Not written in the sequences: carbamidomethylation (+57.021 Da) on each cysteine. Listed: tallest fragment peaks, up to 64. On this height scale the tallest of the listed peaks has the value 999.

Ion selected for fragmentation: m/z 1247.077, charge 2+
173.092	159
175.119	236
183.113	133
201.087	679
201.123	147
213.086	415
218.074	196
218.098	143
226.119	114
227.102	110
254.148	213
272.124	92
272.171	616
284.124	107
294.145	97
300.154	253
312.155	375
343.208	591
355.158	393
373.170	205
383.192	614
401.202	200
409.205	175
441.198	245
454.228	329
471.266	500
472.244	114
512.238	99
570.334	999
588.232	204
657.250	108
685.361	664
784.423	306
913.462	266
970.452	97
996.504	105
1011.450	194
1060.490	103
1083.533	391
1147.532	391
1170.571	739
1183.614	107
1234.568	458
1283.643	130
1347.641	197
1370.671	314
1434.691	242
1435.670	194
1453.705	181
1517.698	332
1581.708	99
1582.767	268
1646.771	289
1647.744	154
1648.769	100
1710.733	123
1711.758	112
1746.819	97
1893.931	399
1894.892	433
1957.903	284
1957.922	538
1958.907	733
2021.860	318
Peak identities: a2 = 173.092, y1 = 175.119, int(VT-H2O) = 183.113, b2 = 201.087, int(VT) = 201.123, int(PD) = 213.086, y2 = 272.171, int(APD) = 284.124, b3 = 300.154, int(PDV) = 312.155, y3 = 343.208, b4-H2O = 383.192, b4 = 401.202, int(PDVE) = 441.198, b5-H2O = 454.228, y4 = 471.266, b5 = 472.244, y5 = 570.334, int(PDVEM[+15.9949]) = 588.232, y6 = 685.361, y7 = 784.423, y8 = 913.462, y9-CH4SO = 996.504, y18²⁺ = 1011.450, y9 = 1060.490, y10-CH4SO = 1083.533, y10 = 1147.532, y11-CH4SO = 1170.571, y11 = 1234.568, y12 = 1347.641, y13 = 1434.691, y14 = 1581.708, y15-CH4SO = 1646.771, y15 = 1710.733, y18-CH4SO = 1957.903
Sequences that fit:
- AEVTAPDVEM[+15.9949]SLSSM[+15.9949]EVDVQAPR, very strong, 99%
Modified residues: oxidation on M10 and oxidation on M15; Theoretical neutral mass: 2492.1411 Da; Explained intensity: 65%; Bonds covered: 19 of 22; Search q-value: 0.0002; From protein: Protein AHNAK2 (AHNAK2, Q8IVF2); Residues: 2600-2622; Taxon: Homo sapiens; Measured neutral mass: 2492.139 Da

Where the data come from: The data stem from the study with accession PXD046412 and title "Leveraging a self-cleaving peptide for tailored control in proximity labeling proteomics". The sample material stems from Homo sapiens. The sample: material: cells; extract: streptavidin pull-down of biotinylated proteins. Protease for the digest: trypsin. The mass spectrometer used for acquisition was Q Exactive HF. Charge deconvolution was applied to those fragments whose charge was readable.